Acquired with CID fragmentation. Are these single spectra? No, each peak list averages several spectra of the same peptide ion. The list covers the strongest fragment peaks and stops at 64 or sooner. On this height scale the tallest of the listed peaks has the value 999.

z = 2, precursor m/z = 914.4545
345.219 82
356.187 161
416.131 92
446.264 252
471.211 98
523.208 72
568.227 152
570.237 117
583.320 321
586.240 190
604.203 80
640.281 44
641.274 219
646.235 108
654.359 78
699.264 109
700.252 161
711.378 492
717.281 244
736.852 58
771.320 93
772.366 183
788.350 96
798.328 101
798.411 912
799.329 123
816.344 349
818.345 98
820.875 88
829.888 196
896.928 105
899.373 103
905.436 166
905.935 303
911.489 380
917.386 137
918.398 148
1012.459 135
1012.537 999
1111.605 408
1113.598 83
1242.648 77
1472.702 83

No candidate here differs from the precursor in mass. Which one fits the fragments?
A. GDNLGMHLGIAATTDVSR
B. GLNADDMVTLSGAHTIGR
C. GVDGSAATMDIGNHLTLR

Option B.

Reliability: secure
Ions assigned:
y3: 345.219
y4: 446.264
y5: 583.320
y6: 654.359
y7: 711.378
y8: 798.411
y9: 911.489
y10: 1012.537
y11: 1111.605
y12: 1242.648
y14: 1472.702
y14++: 736.852
y15++: 772.366
b4: 356.187
b5: 471.211
b6: 586.240
b7: 717.281
b8: 816.344
b9: 917.386
y16-NH3++: 820.875
b6-H2O: 568.227
b7-H2O: 699.264
b7-NH3: 700.252
b8-H2O: 798.328
b9-H2O: 899.373
b10-H2O: 1012.459
a8: 788.350
precursor-H2O++: 905.436
precursor-NH3++: 905.935
int(NADD): 416.131
b9 isotope: 918.398